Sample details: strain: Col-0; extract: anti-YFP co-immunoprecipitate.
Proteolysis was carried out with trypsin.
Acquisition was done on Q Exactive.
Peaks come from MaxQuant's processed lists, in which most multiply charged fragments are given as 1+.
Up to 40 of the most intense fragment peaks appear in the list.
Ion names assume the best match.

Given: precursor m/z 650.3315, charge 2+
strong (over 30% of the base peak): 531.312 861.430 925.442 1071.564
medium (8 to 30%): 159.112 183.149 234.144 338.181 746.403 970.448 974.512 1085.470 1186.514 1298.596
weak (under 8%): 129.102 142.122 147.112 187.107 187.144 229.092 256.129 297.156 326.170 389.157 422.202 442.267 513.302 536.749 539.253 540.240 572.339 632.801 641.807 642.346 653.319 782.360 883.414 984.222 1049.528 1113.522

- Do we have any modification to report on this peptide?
  No modifications to list.

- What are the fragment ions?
  y1+ (147.11); y2+ (234.14); y5+ (531.31); y7+ (746.40); y8+ (861.43); y9+ (974.51); y10+ (1071.56); b3+ (229.09); y1-H2O+ (129.10); y5-H2O+ (513.30); y6-NH3+ (642.35); b5-NH3+ (422.20); internal PLD (326.17)

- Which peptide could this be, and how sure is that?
  GGNPLDSQPSISK
Est. probability: 99%

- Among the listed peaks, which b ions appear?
  b3.